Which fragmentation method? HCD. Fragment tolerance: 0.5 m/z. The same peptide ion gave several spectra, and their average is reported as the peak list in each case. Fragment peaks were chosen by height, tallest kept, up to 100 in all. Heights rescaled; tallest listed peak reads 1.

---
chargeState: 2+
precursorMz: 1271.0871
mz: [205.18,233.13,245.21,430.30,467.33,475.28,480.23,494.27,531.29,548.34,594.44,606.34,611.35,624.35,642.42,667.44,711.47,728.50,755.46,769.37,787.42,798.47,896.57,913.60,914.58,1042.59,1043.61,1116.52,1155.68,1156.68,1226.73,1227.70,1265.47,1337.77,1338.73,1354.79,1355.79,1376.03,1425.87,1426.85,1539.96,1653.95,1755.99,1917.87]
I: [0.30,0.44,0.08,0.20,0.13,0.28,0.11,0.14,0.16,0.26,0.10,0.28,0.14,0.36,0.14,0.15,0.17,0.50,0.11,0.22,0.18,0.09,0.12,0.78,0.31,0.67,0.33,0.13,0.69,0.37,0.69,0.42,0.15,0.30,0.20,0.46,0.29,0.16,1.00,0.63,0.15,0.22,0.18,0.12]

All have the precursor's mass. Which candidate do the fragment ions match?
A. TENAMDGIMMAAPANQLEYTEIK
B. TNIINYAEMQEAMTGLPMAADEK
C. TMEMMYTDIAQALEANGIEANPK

C, i.e. TMEMMYTDIAQALEANGIEANPK.

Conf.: very strong
Identified fragments:
205.18	a2
233.13	b2
475.28	b4-H2O
606.34	b5-H2O
624.35	b5
711.47	y7-NH3
728.50	y7
769.37	b6-H2O
787.42	b6
896.57	y9-NH3
913.60	y9
914.58	y9 M+1
1042.59	y10
1043.61	y10 M+1
1116.52	b9
1155.68	y11
1156.68	y11 M+1
1226.73	y12
1227.70	y12 M+1
1337.77	y13-NH3
1338.73	y13-NH3 M+1
1354.79	y13
1355.79	y13 M+1
1425.87	y14
1426.85	y14 M+1
1653.95	y16
1917.87	y18